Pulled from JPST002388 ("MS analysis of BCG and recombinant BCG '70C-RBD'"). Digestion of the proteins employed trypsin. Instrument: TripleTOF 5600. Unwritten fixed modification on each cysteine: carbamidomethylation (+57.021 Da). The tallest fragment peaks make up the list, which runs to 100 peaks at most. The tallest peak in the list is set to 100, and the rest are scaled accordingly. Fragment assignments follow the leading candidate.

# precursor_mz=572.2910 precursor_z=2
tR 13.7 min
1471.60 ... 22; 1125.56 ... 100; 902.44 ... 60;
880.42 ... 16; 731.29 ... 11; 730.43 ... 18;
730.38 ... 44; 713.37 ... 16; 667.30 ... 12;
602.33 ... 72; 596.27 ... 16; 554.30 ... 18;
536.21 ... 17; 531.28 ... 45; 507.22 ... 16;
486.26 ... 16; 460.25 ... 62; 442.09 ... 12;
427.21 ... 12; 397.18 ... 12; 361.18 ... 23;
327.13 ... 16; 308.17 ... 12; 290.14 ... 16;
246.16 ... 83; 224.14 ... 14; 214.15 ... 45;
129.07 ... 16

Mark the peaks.
ion	m/z
y_2 +AR	246.16
y_3 +D	361.18
y_4 +V	460.25
y_5 +A	531.28
y_6 +A	602.33
y_7 +Q	730.38
y_9 +GD	902.44
y_7-NH3	713.37
b_2-H2O	224.14
b_4-NH3	397.18
b_6-NH3	596.27
b_7-NH3	667.30
b_9-H2O	880.42
a_2	214.15

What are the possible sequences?
QLGDQAAVDAR (almost certain, 99%)

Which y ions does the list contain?
y2, y3, y4, y5, y6, y7 and y9.